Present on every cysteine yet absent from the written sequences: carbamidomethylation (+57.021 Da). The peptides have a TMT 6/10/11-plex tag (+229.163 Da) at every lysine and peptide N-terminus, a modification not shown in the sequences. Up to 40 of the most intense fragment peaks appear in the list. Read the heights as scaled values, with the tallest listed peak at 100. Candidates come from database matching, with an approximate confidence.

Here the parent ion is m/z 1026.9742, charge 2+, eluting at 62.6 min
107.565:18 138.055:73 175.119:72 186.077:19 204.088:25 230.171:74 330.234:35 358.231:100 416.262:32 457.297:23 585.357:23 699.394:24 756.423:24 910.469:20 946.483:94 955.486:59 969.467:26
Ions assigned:
  175.119 y1
  230.171 whole tag
  330.234 a1
  358.231 b1
  416.262 y3
  457.297 b2
  585.357 b3
  699.394 b4
  756.423 b5
  969.467 y8-CH4SO
Candidates: {"QVQNGPS(ph)PEEM(ox)DIQR": "confident, 99%"}
PTMs: phosphorylation on S7 and oxidation on M11 | Formula: C78[13C]4H135N23[15N]O33PS | Error: +7.4 ppm | Explained intensity: 59% | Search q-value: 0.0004 | Protein: Ena/VASP-like protein (Evl, P70429) | Position in protein: 124-138 | Protein's organism: Mus musculus | Neutral mass: 2051.934 Da

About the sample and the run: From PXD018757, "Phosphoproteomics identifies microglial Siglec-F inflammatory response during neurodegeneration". Biological source: Mus musculus. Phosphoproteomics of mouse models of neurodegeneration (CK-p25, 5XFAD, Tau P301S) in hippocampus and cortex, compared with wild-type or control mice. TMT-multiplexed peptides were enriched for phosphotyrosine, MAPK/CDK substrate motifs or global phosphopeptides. Proteins were proteolysed with trypsin. For these spectra the fragmentation method was HCD.